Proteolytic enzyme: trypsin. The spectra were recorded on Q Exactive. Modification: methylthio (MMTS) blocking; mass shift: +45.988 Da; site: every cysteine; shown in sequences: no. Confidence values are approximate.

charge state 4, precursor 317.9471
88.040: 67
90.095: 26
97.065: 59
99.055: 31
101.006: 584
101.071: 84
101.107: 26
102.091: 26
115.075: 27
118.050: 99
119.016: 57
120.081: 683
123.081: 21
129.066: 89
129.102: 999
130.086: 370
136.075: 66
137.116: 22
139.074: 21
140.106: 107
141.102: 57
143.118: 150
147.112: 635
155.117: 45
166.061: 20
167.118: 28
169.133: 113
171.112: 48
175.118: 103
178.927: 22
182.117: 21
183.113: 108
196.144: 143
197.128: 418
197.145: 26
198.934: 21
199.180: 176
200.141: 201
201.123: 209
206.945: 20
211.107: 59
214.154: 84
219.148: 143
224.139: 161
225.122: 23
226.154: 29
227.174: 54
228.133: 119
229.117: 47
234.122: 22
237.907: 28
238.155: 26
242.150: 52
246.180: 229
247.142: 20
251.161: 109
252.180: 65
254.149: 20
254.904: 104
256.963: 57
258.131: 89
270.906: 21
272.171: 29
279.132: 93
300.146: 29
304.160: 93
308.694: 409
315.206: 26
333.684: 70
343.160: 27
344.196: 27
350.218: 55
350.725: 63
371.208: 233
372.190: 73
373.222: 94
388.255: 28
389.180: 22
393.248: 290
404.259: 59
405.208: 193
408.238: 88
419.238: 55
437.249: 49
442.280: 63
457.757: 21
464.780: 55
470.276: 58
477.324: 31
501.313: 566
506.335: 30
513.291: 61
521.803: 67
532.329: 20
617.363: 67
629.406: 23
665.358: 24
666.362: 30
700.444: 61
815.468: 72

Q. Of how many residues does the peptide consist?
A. The peptide has 11 residues.

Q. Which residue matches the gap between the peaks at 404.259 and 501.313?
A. The match is proline (P): gap 97.054, residue mass 97.053.

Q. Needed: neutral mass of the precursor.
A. In daltons, 1267.759, from (m/z − 1.00728) × 4.

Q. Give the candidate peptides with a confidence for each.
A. LLNLDAKPTRK (firm)

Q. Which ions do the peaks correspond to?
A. 88.040 = imm. D, 101.107 = imm. K, 129.102 = y1-H2O, 130.086 = y1-NH3, 147.112 = y1, 199.180 = a2, 227.174 = b2, 251.161 = y4^2+, 315.206 = y5^2+, 343.160 = int(NLD), 350.725 = y6^2+, 404.259 = y3, 408.238 = y7^2+, 464.780 = y8^2+, 501.313 = y4, 513.291 = y9-NH3^2+, 521.803 = y9^2+, 629.406 = y5, 700.444 = y6, 815.468 = y7

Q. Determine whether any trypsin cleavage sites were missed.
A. Cleavage was missed after R10, for a total of 1.

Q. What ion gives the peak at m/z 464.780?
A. That peak, m/z 464.780, is y8^2+: the last 8 residues (LDAKPTRK), charge 2+.

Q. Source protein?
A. Eukaryotic translation initiation factor 3 subunit A (RPG1, P38249), residues 354 to 364.

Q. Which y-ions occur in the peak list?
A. y1, y3, y4, y5, y6, y7, y8 and y9.